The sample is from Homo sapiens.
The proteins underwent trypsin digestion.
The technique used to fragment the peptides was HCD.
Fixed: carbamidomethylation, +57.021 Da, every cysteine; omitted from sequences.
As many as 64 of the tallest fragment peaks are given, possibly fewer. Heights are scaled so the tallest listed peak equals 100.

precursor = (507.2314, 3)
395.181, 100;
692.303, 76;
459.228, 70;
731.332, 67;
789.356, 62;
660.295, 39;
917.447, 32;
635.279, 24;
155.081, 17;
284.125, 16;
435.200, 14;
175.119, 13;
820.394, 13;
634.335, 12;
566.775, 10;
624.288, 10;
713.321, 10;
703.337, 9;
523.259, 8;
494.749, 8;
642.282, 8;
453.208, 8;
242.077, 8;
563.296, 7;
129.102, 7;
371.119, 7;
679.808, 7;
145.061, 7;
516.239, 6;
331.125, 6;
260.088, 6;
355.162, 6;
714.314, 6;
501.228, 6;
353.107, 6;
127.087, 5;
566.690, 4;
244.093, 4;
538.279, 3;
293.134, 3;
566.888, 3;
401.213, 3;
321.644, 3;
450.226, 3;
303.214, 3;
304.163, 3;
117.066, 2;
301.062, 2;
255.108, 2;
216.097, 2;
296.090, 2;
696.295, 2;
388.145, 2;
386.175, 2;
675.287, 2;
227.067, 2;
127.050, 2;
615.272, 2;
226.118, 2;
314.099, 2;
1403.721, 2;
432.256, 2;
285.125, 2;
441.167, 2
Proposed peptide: KGSQDSGAPGEAMER (confident)
Calculated mass: 1518.6733 Da; Backbone bonds with an ion: 10 of 14; Taxon: Homo sapiens; Precursor neutral mass: 1518.672 Da; Order not shown by the fragments: G2-Q4, S6-G7, E11-A12
Peaks accounted for:
| m/z | ion |
|---|---|
| 175.119 | y1 |
| 304.163 | y2 |
| 435.200 | y3 |
| 635.279 | y5 |
| 692.303 | y6 |
| 789.356 | y7 |
| 395.181 | y7(2+) |
| 696.295 | y14(2+) |
| 401.213 | b4 |
| 516.239 | b5 |
| 660.295 | b7 |
| 731.332 | b8 |
| 386.175 | y7-18(2+) |
| 615.272 | y12-18(2+) |
| 293.134 | b6-18(2+) |
| 642.282 | b7-18 |
| 321.644 | b7-18(2+) |
| 713.321 | b8-18 |
| 703.337 | a8 |
| 501.228 | parent-18(3+) |
| 117.066 | internal GS-28 |
| 127.050 | internal GS-18 |
| 127.087 | internal PG-28 |
| 145.061 | internal GS |
| 155.081 | internal PG |
| 216.097 | internal SQ |
| 226.118 | internal GAP |
| 242.077 | internal DSG-18 |
| 244.093 | internal QD |
| 260.088 | internal DSG |
| 284.125 | internal PGE |
| 331.125 | internal SQD |
| 355.162 | internal APGE |
| 388.145 | internal GSQD |